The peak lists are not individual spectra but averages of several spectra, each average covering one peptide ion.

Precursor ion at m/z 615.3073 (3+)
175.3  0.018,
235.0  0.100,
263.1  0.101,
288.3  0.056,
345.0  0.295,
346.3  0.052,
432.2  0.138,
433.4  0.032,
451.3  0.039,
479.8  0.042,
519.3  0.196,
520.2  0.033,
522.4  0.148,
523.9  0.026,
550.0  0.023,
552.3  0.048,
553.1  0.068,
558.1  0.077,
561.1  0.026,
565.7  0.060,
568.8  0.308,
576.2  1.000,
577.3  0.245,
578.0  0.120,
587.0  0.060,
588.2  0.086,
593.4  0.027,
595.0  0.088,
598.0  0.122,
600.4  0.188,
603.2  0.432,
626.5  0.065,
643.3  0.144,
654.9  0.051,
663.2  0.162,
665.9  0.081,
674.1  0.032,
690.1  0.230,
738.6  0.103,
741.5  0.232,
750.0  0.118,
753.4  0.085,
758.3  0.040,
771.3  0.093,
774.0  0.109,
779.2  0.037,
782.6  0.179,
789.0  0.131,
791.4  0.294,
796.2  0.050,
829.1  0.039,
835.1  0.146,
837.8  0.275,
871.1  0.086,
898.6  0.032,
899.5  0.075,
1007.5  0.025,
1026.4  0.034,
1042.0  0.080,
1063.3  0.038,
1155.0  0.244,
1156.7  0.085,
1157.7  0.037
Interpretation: DFSFSDTLEILGSSGIR
Confidence in the match: firm
Modifications: none | Elemental formula: C81H126N20O29 | Theoretical neutral mass: 1842.9000 Da | Intensity explained: 38% | Backbone bonds with an ion: 7 of 16 | Source protein: L-2-hydroxyglutarate dehydrogenase (lhgD, P37339) | Location: 283-299 | Stretches of unproven order: D1-F2, S3-L11
Fragment matches: y1 175.3, a2 235.0, b2 263.1, y2 288.3, y3 345.0, y4 432.2, y4 isotope 433.4, y5 519.3, y5 isotope 520.2, y6 576.2, y6 isotope 577.3, b12++ 663.2, b14-H2O++ 741.5, y15++ 791.4

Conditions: The sample analysed here came from Escherichia coli. Ion dissociation was performed by CID. MS2 resolution: low (0.5 m/z tolerance).